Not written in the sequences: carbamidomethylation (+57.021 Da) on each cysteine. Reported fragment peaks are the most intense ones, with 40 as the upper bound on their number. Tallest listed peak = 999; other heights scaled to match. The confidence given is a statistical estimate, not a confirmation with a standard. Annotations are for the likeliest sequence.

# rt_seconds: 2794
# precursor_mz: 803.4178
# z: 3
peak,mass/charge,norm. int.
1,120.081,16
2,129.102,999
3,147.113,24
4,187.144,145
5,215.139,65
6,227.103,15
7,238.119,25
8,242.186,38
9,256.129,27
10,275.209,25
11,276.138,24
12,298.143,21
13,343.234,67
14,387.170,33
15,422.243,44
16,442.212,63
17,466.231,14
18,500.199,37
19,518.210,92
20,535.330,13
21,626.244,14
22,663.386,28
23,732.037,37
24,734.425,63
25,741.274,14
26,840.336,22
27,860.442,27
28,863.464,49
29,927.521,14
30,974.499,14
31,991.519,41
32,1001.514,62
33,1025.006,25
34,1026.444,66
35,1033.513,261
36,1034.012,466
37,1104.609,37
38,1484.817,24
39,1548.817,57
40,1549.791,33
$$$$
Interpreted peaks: 147.113 y1+; 275.209 y2+; 422.243 y3+; 535.330 y4+; 663.386 y5+; 734.425 y6+; 863.464 y7+; 991.519 y8+; 1104.609 y9+; 1548.817 y13+; 1033.513 y18++; 732.037 y19+++; 215.139 b2+; 343.234 b3+; 860.442 b8+; 129.102 y1-H2O+; 927.521 y8-CH4SO+; 974.499 y8-NH3+; 1484.817 y13-CH4SO+; 1001.514 y18-CH4SO++; 1025.006 y18-NH3++; 187.144 a2+; 238.119 internal PGT-H2O; 256.129 internal PGT; 298.143 internal PEA; 387.170 internal PGTM; 518.210 internal PGTMM; 120.081 immonium F; 1034.012 y18++ iso1
Proposed peptides:
  TLKPGTMMPEAFLQEAQIM[Oxidation]KK	near certain, 99%
Mods: oxidation on M19; Formula: C106H178N26O31S3; Mass error: +0.1 ppm; Intensity explained: 89%; Backbone bonds with an ion: 12 of 20; Protein match: Tyrosine-protein kinase Yes (YES1, P07947); Residues: 306-326; Measured neutral mass: 2407.232 Da

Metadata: The material is from Homo sapiens. The protease used was trypsin. Fragmentation by HCD.